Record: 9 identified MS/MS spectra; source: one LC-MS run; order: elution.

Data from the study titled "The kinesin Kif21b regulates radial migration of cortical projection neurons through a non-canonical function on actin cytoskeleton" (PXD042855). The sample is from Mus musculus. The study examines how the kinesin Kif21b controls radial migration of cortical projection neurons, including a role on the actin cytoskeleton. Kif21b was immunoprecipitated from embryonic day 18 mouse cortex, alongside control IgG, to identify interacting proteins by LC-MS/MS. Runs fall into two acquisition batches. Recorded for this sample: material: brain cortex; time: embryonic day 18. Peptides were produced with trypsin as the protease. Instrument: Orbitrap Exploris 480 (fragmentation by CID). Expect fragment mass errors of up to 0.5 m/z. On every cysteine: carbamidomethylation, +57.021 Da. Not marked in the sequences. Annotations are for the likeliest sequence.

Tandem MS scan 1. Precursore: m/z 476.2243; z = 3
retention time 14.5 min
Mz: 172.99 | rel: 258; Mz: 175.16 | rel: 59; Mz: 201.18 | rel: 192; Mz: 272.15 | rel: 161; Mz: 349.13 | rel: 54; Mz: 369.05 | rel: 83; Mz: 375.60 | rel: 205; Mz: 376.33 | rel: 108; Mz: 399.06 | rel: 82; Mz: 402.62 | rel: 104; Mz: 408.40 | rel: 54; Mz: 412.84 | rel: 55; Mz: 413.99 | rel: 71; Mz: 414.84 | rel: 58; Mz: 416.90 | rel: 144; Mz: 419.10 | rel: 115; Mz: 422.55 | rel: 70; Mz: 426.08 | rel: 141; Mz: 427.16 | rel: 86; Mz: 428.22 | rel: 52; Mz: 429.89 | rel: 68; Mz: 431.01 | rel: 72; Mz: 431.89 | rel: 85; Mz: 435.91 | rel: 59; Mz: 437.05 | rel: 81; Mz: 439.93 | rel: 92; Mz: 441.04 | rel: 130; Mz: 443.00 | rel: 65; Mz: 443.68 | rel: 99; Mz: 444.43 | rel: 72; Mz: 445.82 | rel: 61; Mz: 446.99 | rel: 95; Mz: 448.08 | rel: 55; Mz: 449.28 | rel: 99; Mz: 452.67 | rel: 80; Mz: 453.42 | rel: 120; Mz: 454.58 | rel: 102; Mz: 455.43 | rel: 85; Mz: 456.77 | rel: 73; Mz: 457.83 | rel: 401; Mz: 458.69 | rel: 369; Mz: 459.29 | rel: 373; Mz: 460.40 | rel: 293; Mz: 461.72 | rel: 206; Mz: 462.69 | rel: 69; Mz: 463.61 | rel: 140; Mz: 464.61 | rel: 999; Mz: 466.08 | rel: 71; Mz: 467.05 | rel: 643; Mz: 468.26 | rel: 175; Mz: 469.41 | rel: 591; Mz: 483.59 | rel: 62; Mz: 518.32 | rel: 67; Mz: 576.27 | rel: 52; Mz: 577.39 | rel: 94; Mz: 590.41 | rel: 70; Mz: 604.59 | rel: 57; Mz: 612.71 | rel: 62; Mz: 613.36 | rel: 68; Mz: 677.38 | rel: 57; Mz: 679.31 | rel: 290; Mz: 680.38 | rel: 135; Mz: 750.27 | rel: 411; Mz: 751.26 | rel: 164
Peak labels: 467.05 [b9-H2O^2+], 426.08 [b8^2+], 419.10 [y7^2+], 577.39 [y10^2+], 369.05 [b7^2+], 590.41 [b6], 612.71 [y11^2+], 349.13 [y3], 576.27 [y5]
Ranking:
- TTASTQM[Oxidation]NVQSSR: 90%
Error: -0.5 ppm | Intensity explained: 14% | Stretches of unproven order: S4-Q6, V9-Q10, S11-R13

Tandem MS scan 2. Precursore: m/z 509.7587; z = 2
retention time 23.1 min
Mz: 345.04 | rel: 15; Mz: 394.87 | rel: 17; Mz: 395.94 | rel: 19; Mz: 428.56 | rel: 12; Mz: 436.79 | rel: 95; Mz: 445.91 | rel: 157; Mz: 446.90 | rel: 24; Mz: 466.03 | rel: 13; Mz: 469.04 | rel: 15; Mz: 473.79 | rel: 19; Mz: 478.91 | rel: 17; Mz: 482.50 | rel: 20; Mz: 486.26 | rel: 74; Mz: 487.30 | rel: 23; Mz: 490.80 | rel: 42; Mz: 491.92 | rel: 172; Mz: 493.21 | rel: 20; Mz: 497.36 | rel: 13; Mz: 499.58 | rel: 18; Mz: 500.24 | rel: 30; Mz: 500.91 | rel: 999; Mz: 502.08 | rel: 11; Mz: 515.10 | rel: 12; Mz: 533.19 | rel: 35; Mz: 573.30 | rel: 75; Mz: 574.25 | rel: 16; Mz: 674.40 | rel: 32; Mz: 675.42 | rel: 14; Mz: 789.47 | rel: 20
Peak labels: 500.91 [precursor-H2O^2+], 445.91 [y8^2+], 436.79 [y8-H2O^2+], 573.30 [y5], 486.26 [y4], 533.19 [b6], 674.40 [y6], 487.30 [y4 iso1], 574.25 [y5 iso1], 675.42 [y6 iso1]
Ranking:
- GATDTSPLTR: 90%
Error: -6.1 ppm | Intensity explained: 75% | Stretches of unproven order: G1-A2, T3-D4, P7-R10

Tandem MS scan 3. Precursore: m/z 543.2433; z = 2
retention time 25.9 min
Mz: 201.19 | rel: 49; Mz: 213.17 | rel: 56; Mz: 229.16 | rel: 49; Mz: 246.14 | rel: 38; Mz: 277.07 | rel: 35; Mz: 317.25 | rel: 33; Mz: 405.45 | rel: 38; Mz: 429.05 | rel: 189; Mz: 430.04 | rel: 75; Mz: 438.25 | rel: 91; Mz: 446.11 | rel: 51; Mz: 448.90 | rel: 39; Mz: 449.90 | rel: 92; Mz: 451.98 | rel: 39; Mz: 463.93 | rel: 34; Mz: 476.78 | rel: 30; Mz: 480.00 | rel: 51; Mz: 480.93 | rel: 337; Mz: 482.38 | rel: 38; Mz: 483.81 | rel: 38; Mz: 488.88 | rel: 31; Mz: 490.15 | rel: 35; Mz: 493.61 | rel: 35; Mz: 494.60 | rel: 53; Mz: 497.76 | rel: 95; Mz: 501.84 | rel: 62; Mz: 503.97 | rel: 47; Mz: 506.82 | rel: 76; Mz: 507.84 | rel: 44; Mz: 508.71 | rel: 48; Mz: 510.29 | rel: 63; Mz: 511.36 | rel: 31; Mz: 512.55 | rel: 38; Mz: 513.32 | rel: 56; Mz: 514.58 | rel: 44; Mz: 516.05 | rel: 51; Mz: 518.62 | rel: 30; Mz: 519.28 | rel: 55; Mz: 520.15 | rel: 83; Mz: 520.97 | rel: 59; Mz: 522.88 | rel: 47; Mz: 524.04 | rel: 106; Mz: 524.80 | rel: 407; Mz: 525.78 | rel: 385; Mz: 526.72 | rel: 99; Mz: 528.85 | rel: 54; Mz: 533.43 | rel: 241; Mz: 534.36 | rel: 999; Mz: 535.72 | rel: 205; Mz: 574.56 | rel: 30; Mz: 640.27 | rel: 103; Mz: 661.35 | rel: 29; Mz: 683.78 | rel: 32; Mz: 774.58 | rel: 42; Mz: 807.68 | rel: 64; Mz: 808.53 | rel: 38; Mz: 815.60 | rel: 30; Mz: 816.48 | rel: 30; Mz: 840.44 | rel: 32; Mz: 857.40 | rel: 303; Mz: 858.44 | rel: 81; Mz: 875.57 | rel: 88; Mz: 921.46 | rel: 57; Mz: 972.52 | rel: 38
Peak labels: 534.36 [precursor-H2O^2+], 857.40 [y7], 429.05 [y7^2+ or b4-NH3], 640.27 [y5], 858.44 [y7 iso1], 921.46 [b8-H2O], 446.11 [b4], 201.19 [a2], 972.52 [y8], 246.14 [y2], 317.25 [y3]
Ranking:
- LDGCCYAVK: 99%
Error: +3.6 ppm | Intensity explained: 32% | Stretches of unproven order: G3-C4, C5-Y6, V8-K9

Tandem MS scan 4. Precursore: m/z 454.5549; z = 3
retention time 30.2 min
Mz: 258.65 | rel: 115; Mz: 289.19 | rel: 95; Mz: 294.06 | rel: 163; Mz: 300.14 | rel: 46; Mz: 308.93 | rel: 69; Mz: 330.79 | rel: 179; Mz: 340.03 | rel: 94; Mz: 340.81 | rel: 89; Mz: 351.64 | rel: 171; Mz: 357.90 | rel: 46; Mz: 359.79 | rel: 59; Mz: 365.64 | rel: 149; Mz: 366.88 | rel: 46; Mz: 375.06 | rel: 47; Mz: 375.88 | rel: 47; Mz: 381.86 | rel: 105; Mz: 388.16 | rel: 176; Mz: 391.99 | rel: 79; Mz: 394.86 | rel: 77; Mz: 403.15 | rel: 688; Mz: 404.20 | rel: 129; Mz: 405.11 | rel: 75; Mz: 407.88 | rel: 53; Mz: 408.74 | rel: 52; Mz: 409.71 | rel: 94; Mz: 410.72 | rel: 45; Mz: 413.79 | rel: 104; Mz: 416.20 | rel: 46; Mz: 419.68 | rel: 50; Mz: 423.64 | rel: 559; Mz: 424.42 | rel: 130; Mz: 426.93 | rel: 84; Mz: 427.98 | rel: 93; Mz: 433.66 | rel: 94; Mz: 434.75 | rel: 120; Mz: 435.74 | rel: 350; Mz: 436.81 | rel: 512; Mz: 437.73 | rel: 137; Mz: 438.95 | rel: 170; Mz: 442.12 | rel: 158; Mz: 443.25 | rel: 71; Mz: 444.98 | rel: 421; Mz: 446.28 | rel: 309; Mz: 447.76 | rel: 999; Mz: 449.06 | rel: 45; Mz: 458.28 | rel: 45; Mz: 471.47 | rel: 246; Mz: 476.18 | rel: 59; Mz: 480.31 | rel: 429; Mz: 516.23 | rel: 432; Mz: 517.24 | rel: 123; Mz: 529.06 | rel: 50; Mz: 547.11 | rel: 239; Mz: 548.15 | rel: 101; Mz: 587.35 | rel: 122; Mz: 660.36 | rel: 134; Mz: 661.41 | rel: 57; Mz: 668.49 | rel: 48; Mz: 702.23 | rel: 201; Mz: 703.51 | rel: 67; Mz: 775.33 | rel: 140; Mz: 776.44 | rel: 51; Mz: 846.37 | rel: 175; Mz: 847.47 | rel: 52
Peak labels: 403.15 [y3], 423.64 [b8^2+], 516.23 [y4], 480.31 [b9^2+], 547.11 [b5], 702.23 [y6], 330.79 [b6^2+], 388.16 [b7^2+], 846.37 [b8], 351.64 [y6^2+], 775.33 [b7], 660.36 [b6], 404.20 [y3 iso1], 517.24 [y4 iso1], 587.35 [y5], 258.65 [y4^2+], 548.15 [b5 iso1], 289.19 [y2], 476.18 [b4], 661.41 [b6 iso1], 847.47 [b8 iso1], 776.44 [b7 iso1]
Ranking:
- AM[Oxidation]QEAIDAINNR: 99%
Error: +1.7 ppm | Intensity explained: 43% | Stretches of unproven order: A1-E4, N11-R12

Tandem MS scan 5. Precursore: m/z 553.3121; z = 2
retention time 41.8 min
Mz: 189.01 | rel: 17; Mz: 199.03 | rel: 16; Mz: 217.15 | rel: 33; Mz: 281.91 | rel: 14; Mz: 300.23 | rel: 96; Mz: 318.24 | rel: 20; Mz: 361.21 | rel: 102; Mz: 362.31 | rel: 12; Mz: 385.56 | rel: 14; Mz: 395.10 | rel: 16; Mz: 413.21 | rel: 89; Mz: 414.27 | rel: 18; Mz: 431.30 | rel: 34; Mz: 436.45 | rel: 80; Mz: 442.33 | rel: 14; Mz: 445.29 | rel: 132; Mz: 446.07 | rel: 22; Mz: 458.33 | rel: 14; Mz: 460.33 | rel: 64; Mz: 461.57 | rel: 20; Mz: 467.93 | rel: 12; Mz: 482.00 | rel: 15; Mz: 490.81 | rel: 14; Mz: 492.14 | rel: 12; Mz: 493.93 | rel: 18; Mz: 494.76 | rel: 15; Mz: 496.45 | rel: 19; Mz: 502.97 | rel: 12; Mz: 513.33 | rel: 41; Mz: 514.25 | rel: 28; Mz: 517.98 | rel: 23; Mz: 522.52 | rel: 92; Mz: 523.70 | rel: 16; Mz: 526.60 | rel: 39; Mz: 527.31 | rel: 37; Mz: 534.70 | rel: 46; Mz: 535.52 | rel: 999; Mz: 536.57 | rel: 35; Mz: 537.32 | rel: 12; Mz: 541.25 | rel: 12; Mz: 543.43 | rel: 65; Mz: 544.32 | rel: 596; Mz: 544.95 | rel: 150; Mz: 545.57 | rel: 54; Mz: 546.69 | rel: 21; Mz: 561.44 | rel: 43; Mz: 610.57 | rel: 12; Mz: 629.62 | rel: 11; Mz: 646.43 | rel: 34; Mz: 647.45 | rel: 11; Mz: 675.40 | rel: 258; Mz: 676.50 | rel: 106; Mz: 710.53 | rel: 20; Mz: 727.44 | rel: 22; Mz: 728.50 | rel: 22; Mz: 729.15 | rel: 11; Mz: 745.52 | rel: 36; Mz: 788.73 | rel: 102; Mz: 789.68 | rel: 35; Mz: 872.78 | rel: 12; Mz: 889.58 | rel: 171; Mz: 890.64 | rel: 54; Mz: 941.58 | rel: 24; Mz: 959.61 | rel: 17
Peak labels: 544.32 [precursor-H2O^2+], 675.40 [y6], 889.58 [y8], 445.29 [y8^2+], 676.50 [y6 iso1], 361.21 [y3], 788.73 [y7], 300.23 [b3-H2O], 413.21 [b4-H2O], 890.64 [y8 iso1], 745.52 [b7], 789.68 [y7 iso1], 217.15 [b2], 941.58 [b9-H2O], 728.50 [b7-NH3], 727.44 [b7-H2O], 414.27 [b4-H2O iso1], 362.31 [y3 iso1]
Ranking:
- TDTLVQSTIK: 99%
Error: +6.3 ppm | Intensity explained: 45% | Stretches of unproven order: T1-D2, V5-S7, T8-K10

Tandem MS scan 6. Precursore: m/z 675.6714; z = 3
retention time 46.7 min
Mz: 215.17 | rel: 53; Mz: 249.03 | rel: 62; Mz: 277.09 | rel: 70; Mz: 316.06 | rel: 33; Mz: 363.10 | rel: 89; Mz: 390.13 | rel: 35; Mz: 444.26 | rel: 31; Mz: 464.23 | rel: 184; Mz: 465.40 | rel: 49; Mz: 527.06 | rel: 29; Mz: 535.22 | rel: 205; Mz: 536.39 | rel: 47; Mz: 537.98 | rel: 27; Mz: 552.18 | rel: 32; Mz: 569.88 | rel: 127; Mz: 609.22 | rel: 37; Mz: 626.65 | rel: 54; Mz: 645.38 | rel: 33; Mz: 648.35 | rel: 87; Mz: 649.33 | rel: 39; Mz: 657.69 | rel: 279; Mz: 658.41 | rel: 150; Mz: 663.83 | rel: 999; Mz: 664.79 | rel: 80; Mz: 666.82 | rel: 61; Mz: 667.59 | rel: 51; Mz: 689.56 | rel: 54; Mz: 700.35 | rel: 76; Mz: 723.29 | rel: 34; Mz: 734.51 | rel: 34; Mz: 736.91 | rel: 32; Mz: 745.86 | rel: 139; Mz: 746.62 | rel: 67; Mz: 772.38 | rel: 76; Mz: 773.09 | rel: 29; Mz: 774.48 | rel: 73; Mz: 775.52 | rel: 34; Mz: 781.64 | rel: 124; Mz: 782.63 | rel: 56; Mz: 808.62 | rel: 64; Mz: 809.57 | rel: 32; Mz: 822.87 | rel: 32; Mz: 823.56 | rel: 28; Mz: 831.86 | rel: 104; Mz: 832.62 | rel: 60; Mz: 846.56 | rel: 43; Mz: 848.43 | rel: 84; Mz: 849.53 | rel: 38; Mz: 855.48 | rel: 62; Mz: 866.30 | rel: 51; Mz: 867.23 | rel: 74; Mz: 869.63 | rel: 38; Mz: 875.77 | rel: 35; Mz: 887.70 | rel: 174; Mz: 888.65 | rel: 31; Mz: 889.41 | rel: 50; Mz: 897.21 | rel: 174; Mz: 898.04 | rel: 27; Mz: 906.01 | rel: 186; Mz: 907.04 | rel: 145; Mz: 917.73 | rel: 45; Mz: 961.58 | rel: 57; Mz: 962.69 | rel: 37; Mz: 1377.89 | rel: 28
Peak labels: 535.22 [y5], 906.01 [y18^2+], 464.23 [y4], 887.70 [b9], 897.21 [y18-H2O^2+], 658.41 [b7-NH3], 745.86 [b15^2+], 569.88 [y11^2+], 781.64 [b16^2+], 831.86 [b17^2+], 363.10 [y3], 648.35 [y6], 774.48 [b8], 855.48 [y17^2+], 215.17 [b2], 465.40 [y4 iso1], 536.39 [y5 iso1], 649.33 [y6 iso1], 775.52 [b8 iso1], 316.06 [b3], 888.65 [b9 iso1]
Ranking:
- TLTSSGQVISGDACIATSTR: 99%
Error: +3.9 ppm | Intensity explained: 40% | Stretches of unproven order: T1-L2, S4-V8, S10-C14, S18-R20

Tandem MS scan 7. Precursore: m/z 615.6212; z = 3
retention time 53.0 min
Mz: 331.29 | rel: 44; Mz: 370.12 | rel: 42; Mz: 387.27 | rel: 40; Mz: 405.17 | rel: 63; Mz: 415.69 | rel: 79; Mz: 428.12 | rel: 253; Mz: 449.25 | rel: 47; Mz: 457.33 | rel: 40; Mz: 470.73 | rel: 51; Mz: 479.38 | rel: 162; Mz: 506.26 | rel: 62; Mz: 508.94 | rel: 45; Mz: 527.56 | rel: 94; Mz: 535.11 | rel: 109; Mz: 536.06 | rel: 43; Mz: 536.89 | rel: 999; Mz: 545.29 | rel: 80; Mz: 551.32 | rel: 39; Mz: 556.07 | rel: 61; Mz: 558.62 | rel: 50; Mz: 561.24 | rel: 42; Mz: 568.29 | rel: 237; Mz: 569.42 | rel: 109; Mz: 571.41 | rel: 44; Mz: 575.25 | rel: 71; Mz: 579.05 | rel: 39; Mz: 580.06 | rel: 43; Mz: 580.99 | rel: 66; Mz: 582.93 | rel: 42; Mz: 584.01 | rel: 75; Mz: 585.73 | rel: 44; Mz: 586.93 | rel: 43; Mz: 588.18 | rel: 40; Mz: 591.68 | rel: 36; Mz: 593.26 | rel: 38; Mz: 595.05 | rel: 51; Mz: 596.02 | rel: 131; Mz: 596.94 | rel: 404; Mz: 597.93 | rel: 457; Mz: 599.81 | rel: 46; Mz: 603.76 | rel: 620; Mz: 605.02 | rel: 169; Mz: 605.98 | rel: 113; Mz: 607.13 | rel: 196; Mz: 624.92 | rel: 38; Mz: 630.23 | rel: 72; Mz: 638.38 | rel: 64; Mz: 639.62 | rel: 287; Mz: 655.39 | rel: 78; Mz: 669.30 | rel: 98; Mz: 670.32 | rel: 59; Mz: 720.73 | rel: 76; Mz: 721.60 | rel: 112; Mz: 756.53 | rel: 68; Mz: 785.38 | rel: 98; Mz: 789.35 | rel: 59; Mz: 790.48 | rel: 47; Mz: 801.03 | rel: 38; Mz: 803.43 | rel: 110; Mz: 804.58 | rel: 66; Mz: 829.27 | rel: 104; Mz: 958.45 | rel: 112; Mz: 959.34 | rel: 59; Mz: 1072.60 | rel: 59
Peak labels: 639.62 [y10^2+], 568.29 [b5], 596.02 [y9^2+], 958.45 [y7], 569.42 [b5 iso1], 829.27 [y6], 785.38 [b13^2+], 669.30 [y5], 545.29 [y8^2+], 655.39 [b6], 756.53 [b7], 638.38 [b6-NH3], 405.17 [y3], 506.26 [y4], 959.34 [y7 iso1], 551.32 [b5-NH3]
Ranking:
- VLQNLSTMECYTEEK: 99%
Error: +4.6 ppm | Intensity explained: 23% | Stretches of unproven order: V1-L5, E14-K15

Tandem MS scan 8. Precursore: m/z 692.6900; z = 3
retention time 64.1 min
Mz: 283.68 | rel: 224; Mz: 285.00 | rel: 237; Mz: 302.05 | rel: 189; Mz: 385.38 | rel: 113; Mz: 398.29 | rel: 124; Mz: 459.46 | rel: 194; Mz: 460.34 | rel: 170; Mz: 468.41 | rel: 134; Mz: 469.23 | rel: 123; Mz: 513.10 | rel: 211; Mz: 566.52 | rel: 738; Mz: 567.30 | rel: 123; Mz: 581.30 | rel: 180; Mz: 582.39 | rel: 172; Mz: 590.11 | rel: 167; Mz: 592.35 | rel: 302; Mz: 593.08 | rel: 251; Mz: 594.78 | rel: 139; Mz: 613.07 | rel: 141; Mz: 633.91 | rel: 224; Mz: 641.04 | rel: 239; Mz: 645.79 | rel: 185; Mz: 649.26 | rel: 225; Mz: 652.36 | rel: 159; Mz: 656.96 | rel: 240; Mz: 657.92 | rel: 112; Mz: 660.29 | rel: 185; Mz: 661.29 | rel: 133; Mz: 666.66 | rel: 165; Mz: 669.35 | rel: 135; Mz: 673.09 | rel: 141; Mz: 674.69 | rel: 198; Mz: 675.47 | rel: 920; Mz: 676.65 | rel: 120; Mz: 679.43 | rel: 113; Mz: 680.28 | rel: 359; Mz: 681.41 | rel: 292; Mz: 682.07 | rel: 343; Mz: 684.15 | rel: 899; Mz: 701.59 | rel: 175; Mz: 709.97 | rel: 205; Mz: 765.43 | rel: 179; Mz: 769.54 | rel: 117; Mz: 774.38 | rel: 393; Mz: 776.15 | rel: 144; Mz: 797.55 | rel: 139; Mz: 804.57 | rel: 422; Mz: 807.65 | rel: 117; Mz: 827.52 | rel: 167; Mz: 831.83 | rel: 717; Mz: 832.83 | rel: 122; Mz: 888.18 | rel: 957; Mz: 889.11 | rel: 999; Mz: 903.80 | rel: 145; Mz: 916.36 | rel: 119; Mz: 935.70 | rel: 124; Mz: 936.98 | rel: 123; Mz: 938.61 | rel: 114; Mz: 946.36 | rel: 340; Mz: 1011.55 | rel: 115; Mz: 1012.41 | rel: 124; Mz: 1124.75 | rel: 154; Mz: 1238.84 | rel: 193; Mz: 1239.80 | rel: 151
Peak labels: 888.18 [y15^2+], 566.52 [y5], 831.83 [y14^2+], 804.57 [b13^2+], 774.38 [y13^2+], 592.35 [y15^3+], 283.68 [y5^2+], 709.97 [y12^2+], 302.05 [b2], 645.79 [y11^2+], 581.30 [y10^2+], 468.41 [y8^2+], 935.70 [y8], 679.43 [y6]
Ranking:
- WDLDQQELIQQIPNAHK: 99%
Error: +2.2 ppm | Intensity explained: 31% | Stretches of unproven order: W1-D2, N14-K17

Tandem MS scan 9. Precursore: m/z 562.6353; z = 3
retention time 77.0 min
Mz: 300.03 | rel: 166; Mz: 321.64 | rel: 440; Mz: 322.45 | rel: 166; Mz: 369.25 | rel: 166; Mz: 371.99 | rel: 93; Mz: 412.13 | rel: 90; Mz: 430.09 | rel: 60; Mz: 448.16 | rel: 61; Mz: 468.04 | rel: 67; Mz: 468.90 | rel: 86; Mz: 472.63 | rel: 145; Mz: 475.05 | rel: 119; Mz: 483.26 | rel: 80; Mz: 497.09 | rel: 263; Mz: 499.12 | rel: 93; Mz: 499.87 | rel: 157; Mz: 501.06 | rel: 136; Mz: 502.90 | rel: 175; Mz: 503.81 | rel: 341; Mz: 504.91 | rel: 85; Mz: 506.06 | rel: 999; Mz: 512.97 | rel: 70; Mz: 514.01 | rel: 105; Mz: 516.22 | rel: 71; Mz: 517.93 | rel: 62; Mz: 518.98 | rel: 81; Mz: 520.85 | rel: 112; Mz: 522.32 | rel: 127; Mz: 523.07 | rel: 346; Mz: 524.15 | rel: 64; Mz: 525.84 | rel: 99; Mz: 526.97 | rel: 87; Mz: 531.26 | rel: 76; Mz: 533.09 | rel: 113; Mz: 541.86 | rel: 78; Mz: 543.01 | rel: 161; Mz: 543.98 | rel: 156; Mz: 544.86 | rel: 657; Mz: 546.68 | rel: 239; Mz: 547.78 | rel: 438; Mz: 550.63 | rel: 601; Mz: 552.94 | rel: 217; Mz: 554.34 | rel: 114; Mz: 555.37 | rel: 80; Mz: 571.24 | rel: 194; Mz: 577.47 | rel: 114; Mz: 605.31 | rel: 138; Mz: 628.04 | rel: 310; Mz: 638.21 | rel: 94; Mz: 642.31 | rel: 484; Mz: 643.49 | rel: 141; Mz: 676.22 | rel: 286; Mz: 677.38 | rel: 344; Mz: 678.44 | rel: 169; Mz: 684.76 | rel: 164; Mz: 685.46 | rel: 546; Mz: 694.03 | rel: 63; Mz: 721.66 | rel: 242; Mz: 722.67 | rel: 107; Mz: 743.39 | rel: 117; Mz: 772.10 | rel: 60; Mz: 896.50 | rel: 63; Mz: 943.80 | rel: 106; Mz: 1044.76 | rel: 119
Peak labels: 506.06 [y9^2+], 642.31 [y5], 321.64 [y5^2+], 523.07 [b9^2+], 676.22 [b5], 571.24 [b10^2+], 300.03 [b2], 643.49 [y5 iso1], 743.39 [y6], 896.50 [y8-NH3], 694.03 [y12^2+], 448.16 [y8-H2O^2+]
Ranking:
- LWNYVPGLTPCLPR: 90%
Error: +4.8 ppm | Intensity explained: 28% | Stretches of unproven order: L1-W2, N3-V5, P6-L8, C11-R14